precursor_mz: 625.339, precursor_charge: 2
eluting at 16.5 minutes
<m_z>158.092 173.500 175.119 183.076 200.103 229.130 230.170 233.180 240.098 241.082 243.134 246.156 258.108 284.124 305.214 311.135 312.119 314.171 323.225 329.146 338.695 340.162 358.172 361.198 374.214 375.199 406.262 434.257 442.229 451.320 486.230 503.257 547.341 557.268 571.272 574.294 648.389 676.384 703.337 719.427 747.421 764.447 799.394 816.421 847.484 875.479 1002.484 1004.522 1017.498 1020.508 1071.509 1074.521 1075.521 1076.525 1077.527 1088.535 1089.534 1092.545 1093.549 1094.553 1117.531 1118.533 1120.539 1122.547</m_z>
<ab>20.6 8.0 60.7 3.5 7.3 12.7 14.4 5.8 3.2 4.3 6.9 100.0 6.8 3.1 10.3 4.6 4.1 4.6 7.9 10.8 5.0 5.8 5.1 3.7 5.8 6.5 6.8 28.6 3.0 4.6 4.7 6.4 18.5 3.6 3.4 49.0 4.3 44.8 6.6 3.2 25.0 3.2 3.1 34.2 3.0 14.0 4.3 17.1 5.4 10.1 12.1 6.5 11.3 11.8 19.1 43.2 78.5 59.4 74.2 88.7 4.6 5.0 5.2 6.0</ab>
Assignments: {"175.119": "y(1) +R", "246.156": "y(2) +A", "375.199": "y(3) +E", "503.257": "y(4) +Q", "574.294": "y(5) +A", "703.337": "y(6) +E", "816.421": "y(7) +L", "434.257": "b(1) +(tmtpro)-E", "547.341": "b(2) +L", "676.384": "b(3) +E", "747.421": "b(4) +A", "875.479": "b(5) +Q", "1004.522": "b(6) +E", "158.092": "y(1)-NH3", "229.130": "y(2)-NH3", "358.172": "y(3)-NH3", "486.230": "y(4)-NH3", "557.268": "y(5)-NH3", "799.394": "y(7)-NH3", "406.262": "a(1)", "648.389": "a(3)", "719.427": "a(4)", "847.484": "a(5)", "200.103": "AQ internal", "240.098": "QE-H2O internal", "243.134": "LE internal", "258.108": "QE internal", "311.135": "EAQ-H2O internal", "314.171": "LEA internal", "329.146": "EAQ internal", "442.229": "LEAQ internal", "305.214": "tag ion"}
ID: (tmtpro)-ELEAQEAR
Assignment confidence: very high
PTMs: a TMTpro tag on the N-terminus
Molecular formula: C46[13C]7H89N13[15N]2O19
Calculated mass: 1248.6635 Da
Backbone bonds with an ion: 7 of 7
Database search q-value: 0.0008
From protein: RNA polymerase II-associated factor 1 homolog (Paf1, Q4V886)
Residues: 360-367
Order not shown by the fragments: none

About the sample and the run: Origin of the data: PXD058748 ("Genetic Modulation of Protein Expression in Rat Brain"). The sample material stems from Rattus norvegicus. Sample conditions: material: whole brain. Digestion was done with trypsin. The measurements used Orbitrap Fusion as the mass spectrometer and HCD for fragmentation.